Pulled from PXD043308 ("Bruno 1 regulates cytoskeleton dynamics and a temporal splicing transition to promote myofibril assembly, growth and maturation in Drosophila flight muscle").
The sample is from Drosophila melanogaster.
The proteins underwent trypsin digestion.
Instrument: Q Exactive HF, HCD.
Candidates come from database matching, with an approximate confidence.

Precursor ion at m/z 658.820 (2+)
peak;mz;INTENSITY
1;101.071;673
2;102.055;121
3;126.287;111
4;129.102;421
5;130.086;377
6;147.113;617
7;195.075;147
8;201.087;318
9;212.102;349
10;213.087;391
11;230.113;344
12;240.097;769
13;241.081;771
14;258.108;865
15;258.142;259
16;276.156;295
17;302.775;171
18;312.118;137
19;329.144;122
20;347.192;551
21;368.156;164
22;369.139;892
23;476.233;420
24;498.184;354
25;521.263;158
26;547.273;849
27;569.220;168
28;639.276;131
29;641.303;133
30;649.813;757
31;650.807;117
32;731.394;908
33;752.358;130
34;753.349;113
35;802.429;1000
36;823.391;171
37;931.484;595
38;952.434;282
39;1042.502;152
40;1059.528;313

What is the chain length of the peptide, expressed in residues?
12 residues.

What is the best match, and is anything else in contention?
* QEQEAALAEAEK 0.99

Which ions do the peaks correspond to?
101.07 a1, 102.06 imm. E, 129.10 y1-18, 130.09 y1-17, 147.11 y1, 201.09 int(EA), 230.11 a2, 240.10 b2-18, 241.08 b2-17, 258.11 b2, 258.14 y2-18, 276.16 y2, 329.14 int(QEA), 347.19 y3, 368.16 b3-18, 369.14 b3-17, 476.23 y4, 498.18 b4-17, 521.26 y10-18^2, 547.27 y5, 569.22 b5-17, 639.28 b6-18, 649.81 prec-18^2, 731.39 y7, 752.36 b7-18, 753.35 b7-17, 802.43 y8, 823.39 b8-18, 931.48 y9, 952.43 b9-18, 1042.50 y10-17, 1059.53 y10

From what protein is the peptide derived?
LP03547p (Srlp, Q9VG69), residues 333 to 344.

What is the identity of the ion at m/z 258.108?
For m/z 258.108, the assignment is b2: the first 2 residues (QE), charge 1+.

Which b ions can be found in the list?
b2.